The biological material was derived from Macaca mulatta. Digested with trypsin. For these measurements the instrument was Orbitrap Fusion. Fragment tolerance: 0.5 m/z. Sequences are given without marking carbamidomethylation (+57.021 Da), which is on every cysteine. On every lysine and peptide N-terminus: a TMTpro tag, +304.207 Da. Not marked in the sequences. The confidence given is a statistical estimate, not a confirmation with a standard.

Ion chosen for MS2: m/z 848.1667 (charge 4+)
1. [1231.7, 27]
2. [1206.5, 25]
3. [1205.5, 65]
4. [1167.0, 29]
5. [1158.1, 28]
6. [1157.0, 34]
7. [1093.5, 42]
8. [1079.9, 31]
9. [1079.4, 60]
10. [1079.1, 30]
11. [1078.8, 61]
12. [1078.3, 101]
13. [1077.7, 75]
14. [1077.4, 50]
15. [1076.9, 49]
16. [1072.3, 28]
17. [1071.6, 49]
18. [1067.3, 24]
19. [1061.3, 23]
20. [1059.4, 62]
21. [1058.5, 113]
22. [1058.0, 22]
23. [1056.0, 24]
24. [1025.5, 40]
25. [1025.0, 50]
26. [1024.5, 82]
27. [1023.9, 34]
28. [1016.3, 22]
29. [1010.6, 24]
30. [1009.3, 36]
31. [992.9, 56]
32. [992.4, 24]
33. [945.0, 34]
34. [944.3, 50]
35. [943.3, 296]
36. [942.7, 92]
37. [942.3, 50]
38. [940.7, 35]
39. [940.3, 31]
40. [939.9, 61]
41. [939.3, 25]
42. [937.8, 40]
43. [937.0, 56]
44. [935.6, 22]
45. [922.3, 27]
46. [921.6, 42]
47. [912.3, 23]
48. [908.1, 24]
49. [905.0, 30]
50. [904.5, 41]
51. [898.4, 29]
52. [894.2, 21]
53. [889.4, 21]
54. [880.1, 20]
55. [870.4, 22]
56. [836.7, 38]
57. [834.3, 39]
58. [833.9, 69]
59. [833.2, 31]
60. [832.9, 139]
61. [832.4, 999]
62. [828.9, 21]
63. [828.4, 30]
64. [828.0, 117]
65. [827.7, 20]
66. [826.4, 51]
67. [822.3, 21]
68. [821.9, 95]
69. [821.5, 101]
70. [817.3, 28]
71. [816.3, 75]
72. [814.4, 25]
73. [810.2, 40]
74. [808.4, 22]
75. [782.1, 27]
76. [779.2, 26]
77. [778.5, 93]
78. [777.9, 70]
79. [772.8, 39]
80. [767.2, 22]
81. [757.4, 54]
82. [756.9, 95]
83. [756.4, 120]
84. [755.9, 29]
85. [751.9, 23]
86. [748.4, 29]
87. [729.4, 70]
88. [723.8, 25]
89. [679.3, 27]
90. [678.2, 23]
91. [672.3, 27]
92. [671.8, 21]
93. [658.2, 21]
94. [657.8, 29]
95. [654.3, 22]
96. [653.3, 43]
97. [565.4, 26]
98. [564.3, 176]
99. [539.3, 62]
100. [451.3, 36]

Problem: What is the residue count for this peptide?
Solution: Length: 22 residues.

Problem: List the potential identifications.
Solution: SFNYIEFHCNM(ox)DGYVDRIEDLK - very high

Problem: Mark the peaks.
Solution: 564.3 = y2 | 756.4 = y10²⁺ | 1058.5 = b6 | 942.7 = b20³⁺ | 1024.5 = y14²⁺ | 816.3 = b4 | 1205.5 = b7 | 1059.4 = b6 M+1 | 653.3 = b3 | 921.6 = y5 | 451.3 = y1 | 817.3 = b4 M+1 | 679.3 = y3 | 565.4 = y2 M+1 | 1206.5 = b7 M+1 | 808.4 = y4 | 654.3 = b3 M+1

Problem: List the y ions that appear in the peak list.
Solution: y1, y2, y3, y4, y5, y10 and y14.

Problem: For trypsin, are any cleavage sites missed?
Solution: 1 missed, following R17.

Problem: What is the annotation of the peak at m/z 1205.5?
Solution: m/z 1205.5 represents b7, namely the first 7 residues (SFNYIEF), charge 1+.